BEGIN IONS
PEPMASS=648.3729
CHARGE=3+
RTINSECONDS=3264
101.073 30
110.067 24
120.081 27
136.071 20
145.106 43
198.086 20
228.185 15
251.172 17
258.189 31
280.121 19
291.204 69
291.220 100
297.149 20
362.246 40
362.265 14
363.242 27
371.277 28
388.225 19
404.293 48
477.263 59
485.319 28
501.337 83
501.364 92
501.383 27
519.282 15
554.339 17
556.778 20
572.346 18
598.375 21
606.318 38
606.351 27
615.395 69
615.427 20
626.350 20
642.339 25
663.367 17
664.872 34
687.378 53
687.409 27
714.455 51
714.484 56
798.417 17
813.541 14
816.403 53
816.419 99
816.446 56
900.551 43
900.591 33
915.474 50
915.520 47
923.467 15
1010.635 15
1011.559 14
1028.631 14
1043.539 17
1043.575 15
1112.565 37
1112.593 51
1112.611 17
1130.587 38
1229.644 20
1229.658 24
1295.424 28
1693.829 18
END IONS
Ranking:
1) [+144.1021]-IINSDEVQSVVNPIK[+144.1021], probability 99%
Elemental formula: C80[13C]6H147N21[15N]2O27
Backbone bonds with an ion: 13 of 14
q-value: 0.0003
Observed mass: 1942.097 Da
Order not fixed by the main ion series: N12-P13
Peak identities:
y1 291.220
b6 816.419
y4 615.395
b5 687.378
y5 714.455
b7 915.474
y2 404.293
y7 900.551
b9 1130.587
b9-H2O 1112.565
b1 258.189
b3 485.319
b2 371.277
y4-NH3 598.375
b10 1229.644
b4 572.346
b4-H2O 554.339
b6-H2O 798.417
b8 1043.539
y6 813.541
y8 1028.631

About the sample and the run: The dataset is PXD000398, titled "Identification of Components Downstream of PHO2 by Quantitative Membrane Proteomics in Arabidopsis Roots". Species sampled: Arabidopsis thaliana. Recorded for this sample: material: root; fraction: SCX fraction 48. enzyme=trypsin. What were the spectra measured on? TripleTOF 5600.